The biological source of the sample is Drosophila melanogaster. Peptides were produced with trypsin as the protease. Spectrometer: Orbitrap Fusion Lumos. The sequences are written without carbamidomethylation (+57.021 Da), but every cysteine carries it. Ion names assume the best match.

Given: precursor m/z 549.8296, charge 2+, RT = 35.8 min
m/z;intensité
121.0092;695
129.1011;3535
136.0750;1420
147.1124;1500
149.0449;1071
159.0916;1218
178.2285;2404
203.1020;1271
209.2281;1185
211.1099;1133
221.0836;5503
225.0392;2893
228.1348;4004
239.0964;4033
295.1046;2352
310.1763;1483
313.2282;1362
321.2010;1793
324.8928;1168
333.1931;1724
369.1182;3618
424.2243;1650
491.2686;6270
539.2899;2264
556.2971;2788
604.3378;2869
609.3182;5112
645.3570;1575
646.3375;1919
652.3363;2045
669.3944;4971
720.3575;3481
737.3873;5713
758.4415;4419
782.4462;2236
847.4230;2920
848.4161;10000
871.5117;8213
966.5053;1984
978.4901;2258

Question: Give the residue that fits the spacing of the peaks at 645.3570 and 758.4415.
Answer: With a residue mass of 113.0841, leucine or isoleucine (L/I) matches the gap of 113.0845.

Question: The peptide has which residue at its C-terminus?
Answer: Lysine, i.e. K.

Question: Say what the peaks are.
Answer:
y(1)-H2O 129.1011
y(1) 147.1124
b(2)-NH3 211.1099
b(2) 228.1348
y(5) 645.3570
y(6) 758.4415

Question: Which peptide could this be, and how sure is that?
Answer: VQILEQQLK (prob. 0.98)